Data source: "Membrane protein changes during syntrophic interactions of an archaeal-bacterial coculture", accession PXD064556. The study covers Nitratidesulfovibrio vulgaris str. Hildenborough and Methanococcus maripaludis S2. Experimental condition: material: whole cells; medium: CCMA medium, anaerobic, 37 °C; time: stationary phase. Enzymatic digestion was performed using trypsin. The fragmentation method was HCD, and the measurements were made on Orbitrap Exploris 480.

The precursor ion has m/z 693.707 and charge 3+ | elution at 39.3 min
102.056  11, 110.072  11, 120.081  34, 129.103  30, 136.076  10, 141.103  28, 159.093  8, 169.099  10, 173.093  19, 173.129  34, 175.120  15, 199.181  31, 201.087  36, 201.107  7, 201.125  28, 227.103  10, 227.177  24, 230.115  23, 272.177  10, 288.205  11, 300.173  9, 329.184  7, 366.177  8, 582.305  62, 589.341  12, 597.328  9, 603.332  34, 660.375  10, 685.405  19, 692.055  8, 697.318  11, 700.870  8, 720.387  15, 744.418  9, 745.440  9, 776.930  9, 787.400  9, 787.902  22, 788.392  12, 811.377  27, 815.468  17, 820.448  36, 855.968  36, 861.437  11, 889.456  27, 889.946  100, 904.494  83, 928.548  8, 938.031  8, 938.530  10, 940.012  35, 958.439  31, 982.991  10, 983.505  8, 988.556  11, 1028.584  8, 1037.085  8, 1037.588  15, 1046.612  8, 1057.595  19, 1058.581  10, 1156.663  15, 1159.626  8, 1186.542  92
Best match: AEAPASLFDRFTLGEVTVR
Reliability: 99%
Mods: none
Intensity explained: 30%
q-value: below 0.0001
From protein: DUF748 domain-containing protein (DVU_0961, Q72DG8)
Peak annotations: 102.056 E immonium | 120.081 F immonium | 173.093 a2 | 175.120 y1 | 201.087 b2 | 589.341 y10(2+) | 603.332 y16(3+) | 660.375 y6 | 720.387 y12(2+) | 776.930 y13(2+) | 787.400 b8 | 820.448 y14(2+) | 855.968 y15(2+) | 904.494 y16(2+) | 940.012 y17(2+)